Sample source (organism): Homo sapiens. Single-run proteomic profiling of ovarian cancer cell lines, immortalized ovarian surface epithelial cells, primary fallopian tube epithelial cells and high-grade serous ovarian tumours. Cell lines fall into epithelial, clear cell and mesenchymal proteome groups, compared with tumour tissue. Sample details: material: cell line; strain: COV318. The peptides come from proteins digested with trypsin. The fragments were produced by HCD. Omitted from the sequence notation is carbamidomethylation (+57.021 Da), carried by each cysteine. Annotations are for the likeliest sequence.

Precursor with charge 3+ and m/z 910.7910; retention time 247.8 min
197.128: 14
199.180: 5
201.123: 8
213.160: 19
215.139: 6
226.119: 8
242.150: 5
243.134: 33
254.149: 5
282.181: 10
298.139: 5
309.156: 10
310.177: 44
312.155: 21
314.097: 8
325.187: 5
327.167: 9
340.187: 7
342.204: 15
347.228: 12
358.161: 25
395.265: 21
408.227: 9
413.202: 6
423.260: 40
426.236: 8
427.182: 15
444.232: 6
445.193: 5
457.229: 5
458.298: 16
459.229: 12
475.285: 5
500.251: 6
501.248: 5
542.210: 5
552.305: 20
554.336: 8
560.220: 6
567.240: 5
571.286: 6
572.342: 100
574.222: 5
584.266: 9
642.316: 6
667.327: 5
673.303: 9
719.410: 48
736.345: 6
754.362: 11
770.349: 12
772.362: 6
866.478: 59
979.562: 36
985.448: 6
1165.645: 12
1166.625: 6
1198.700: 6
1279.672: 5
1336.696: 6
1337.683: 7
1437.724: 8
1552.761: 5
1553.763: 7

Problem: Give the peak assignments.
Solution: {"y3": 347.228, "y5": 475.285, "y6": 572.342, "y7": 719.410, "y8": 866.478, "y9": 979.562, "y10": 1165.645, "y11": 1279.672, "y12": 1336.696, "y14": 1552.761, "b3": 310.177, "b4": 423.260, "b5": 552.305, "b6": 667.327, "b7": 754.362, "y4-NH3²⁺": 201.123, "y6-H2O": 554.336, "b7-H2O": 736.345, "a3": 282.181, "a4": 395.265, "internal-PV": 197.128, "internal-VL": 213.160, "internal-LE-CO": 215.139, "internal-PGA": 226.119, "internal-LE": 243.134, "internal-DPV": 312.155, "internal-PGAT": 327.167, "internal-VLE": 342.204, "internal-LED": 358.161, "internal-LFF": 408.227, "internal-SLDP": 413.202, "internal-PGATV": 426.236, "internal-DPVD": 427.182, "internal-LEDS": 445.193, "internal-VLED": 457.229, "internal-PVDTGN": 584.266, "y14+i": 1553.763}

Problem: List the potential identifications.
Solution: [Gln->pyro-Glu]-QVVLEDSLDPVDTGNWLFFPGATVK
Confidence in the match: 90%
Close rivals: none

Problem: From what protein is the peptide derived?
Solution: Reelin (RELN, P78509), residues 357 to 381.

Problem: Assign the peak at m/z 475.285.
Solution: The peak at m/z 475.285 comes from y5, that is, the last 5 residues (GATVK), charge 1+.

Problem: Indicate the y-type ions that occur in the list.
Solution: y3, y5, y6, y7, y8, y9, y10, y11, y12 and y14.

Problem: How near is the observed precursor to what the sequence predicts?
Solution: Theoretical m/z = 910.7936, thus error = -2.8 ppm.